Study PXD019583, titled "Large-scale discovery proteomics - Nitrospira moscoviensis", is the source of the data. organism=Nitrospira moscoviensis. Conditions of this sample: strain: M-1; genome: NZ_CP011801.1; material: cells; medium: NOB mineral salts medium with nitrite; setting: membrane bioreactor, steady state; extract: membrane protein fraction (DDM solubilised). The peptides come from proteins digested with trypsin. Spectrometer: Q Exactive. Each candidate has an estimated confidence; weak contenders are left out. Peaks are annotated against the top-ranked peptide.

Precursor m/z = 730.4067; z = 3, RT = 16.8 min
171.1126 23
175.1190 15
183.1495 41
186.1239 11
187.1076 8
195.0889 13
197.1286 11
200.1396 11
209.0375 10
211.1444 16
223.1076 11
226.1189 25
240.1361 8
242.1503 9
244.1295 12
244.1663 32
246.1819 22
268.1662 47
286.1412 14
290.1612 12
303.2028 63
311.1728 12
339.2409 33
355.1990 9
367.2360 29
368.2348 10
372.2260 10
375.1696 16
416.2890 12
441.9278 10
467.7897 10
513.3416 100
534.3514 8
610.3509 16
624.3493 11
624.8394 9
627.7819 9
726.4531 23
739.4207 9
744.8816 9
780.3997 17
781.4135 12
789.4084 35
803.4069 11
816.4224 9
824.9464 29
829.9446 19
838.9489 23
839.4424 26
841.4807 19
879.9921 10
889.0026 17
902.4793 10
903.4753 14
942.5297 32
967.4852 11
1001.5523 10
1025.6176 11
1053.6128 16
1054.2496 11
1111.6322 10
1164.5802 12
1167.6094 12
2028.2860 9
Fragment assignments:
| m/z | ion |
|---|---|
| 513.3416 | y5 |
| 303.2028 | y3 |
| 268.1662 | PIG internal |
| 789.4084 | b14²⁺ |
| 942.5297 | y9 |
| 367.2360 | VPIG internal |
| 171.1126 | b2 |
| 838.9489 | b15²⁺ |
| 726.4531 | y7 |
| 246.1819 | y2 |
| 829.9446 | b15-H2O²⁺ |
| 841.4807 | y8 |
| 780.3997 | b14-H2O²⁺ |
| 1053.6128 | b9 |
| 286.1412 | b3 |
| 416.2890 | y4 |
| 311.1728 | NVP internal |
| 624.3493 | b11²⁺ |
| 1025.6176 | a9 |
| 1001.5523 | y18-NH3²⁺ |
Top hit: VADKQIRIEGHTDNVPIGVK (0.99)
Chemical formula: C95H161N29O30
Monoisotopic mass: 2188.1964 Da
Precursor mass error: +0.8 ppm
Protein: OmpA-like domain-containing protein (NITMOv2_2507, A0A0K2GD97)
Neutral mass: 2188.198 Da